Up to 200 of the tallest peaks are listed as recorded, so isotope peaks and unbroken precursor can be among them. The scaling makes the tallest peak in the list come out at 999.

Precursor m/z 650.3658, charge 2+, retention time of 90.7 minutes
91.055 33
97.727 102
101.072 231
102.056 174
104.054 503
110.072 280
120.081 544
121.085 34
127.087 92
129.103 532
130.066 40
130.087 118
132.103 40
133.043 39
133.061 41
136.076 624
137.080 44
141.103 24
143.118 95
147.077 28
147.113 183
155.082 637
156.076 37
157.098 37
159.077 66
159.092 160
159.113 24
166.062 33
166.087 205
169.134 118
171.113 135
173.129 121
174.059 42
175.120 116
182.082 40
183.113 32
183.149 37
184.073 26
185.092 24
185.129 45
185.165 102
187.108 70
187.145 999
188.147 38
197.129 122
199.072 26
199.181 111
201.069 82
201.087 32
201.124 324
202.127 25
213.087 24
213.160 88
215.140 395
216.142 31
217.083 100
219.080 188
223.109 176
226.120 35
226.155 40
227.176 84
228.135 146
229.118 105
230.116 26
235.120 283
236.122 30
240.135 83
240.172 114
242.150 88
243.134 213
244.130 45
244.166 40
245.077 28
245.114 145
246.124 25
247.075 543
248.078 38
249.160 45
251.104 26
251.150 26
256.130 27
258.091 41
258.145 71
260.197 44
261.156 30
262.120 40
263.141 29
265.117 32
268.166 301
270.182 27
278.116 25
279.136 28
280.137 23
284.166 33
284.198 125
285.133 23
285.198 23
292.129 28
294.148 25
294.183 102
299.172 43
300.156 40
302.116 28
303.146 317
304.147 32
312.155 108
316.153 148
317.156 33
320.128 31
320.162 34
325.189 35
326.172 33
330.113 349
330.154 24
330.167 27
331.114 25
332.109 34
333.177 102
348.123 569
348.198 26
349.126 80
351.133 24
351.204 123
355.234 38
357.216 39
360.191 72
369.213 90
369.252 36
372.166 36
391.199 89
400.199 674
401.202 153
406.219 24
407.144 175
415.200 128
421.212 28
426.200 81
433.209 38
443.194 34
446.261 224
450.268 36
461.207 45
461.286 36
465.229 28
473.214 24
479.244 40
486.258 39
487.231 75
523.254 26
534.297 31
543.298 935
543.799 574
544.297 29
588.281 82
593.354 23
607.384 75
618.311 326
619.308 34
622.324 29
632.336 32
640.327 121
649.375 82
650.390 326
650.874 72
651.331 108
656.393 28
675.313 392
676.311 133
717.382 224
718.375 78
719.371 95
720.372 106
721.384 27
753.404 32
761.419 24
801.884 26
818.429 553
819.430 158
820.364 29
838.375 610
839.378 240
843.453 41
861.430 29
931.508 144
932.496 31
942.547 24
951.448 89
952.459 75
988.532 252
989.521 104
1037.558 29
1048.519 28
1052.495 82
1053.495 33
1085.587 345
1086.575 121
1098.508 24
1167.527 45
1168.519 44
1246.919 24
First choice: TLPGITVGDIGEK [confident]
Mods: none | Calculated monoisotopic mass: 1298.7082 Da | Precursor mass error: +6.8 ppm | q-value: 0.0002 | Protein's organism: Nematostella vectensis | Observed mass: 1298.717 Da | Residues whose order the peaks leave open: T1-L2, G8-D9, G11-E12
Assigned peaks:
187.145	a2
543.298	y11++
543.799	y11++ isotope
818.429	y8
129.103	y1-H2O
215.140	b2
1085.587	y11
618.311	y6
268.166	int LPG
988.532	y10
446.261	y4
717.382	y7
147.113	y1
102.056	imm E
819.430	y8 isotope
316.153	y3-NH3
931.508	y9
284.198	a3
351.204	b4-H2O
197.129	b2-H2O
130.087	y1-NH3
333.177	y3
294.183	b3-H2O
369.213	b4
258.145	y2-H2O
300.156	int IGE
486.258	y10-NH3++
188.147	a2 isotope
317.156	y3-NH3 isotope
534.297	y11-H2O++
216.142	b2 isotope
544.297	y11++ 2nd isotope
285.198	a3 isotope
Likely co-fragmented peptide: MPIHIVYEDQPVNDFK, charge 3, m/z 648.99; its peaks: b4 479.244, y4 523.254, y5 622.324, y6 719.371

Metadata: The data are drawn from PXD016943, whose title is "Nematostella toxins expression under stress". Sample from Nematostella vectensis. Sample conditions: material: whole polyps (3 females pooled); strain: North Carolina population; treatment: control (20 °C, normal conditions). enzyme=trypsin. Acquisition details: instrument Q Exactive, fragmentation HCD.